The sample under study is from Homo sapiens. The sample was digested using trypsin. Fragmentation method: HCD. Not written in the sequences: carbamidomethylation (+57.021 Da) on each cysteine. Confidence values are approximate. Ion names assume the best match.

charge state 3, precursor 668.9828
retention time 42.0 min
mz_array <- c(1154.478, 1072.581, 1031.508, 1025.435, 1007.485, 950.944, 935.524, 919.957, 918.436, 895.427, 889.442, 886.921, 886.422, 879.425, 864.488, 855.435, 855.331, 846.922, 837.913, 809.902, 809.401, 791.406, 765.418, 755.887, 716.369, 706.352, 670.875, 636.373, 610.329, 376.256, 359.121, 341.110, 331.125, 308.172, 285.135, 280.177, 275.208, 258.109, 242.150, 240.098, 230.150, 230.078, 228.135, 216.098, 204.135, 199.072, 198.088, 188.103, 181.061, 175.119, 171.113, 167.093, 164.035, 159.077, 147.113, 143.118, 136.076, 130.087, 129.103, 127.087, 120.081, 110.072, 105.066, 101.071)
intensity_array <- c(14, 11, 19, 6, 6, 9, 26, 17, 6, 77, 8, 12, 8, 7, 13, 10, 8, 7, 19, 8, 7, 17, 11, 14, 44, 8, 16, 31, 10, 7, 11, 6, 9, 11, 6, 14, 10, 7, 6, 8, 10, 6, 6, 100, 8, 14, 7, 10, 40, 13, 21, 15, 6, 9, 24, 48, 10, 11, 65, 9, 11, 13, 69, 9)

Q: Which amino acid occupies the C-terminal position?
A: K, that is, lysine.

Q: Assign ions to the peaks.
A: {"147.113": "y1 +K", "275.208": "y2 +K", "376.256": "y3 +T", "636.373": "y5 +PY", "765.418": "y6 +E", "864.488": "y7 +V", "935.524": "y8 +A", "1072.581": "y9 +H", "610.329": "y10++ +F", "716.369": "y12++ +PD", "809.401": "y14++ +GE", "837.913": "y15++ +G", "895.427": "y16++ +N(+0.98)", "216.098": "b2 +SQ", "331.125": "b3 +N(+0.98)", "129.103": "y1-H2O", "130.087": "y1-NH3", "886.422": "y16-H2O++", "886.921": "y16-NH3++", "950.944": "y17-NH3++", "198.088": "b2-H2O", "199.072": "b2-NH3", "188.103": "a2", "143.118": "internal AV-CO", "171.113": "internal AV", "230.078": "internal N(+0.98)GG", "230.150": "internal TK", "285.135": "internal FH", "308.172": "internal HAV", "359.121": "internal N(+0.98)GGE", "101.071": "immonium Q", "110.072": "immonium H", "120.081": "immonium F", "136.076": "immonium Y", "809.902": "y14++ iso1"}

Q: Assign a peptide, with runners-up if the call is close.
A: {"SQN(+0.98)GGEPDFHAVEPYTKK": "almost certain, 99%"}

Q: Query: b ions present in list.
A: b2 and b3.